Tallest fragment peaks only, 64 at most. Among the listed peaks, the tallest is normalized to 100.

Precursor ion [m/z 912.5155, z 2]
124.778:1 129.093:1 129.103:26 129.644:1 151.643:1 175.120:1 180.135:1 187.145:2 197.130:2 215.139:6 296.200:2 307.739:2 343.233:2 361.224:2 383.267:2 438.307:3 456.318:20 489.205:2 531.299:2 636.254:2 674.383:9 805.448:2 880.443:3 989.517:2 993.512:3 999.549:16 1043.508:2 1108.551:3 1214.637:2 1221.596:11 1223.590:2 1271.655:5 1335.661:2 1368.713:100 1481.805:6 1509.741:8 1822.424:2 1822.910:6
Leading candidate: TLKLPGSQPLDAIESVR
Certainty: 99%
Modified residues: none
Calculated monoisotopic mass: 1823.0153 Da
Precursor mass error: +0.6 ppm
Explained intensity: 67%
Interpreted peaks: 175.120 (y1+), 187.145 (a2+), 197.130 (b2-H2O+), 215.139 (b2+), 343.233 (b3+), 361.224 (y3+), 438.307 (b4-H2O+), 456.318 (b4+), 674.383 (y6+), 805.448 (y15++), 999.549 (y9+), 1214.637 (y11+), 1271.655 (y12+), 1368.713 (y13+), 1481.805 (y14+)

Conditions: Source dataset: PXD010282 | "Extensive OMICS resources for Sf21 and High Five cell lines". Organisms in this study: Spodoptera frugiperda and Trichoplusia ni. Experimental condition: strain: High Five; material: cells; extract: tryptic peptides, high pH reversed-phase prefractionated; method: MaxQuant Andromeda peak list, HCD FTMS. Proteins were digested with trypsin. Fragments with a clear isotope pattern were recalculated as singly charged ions.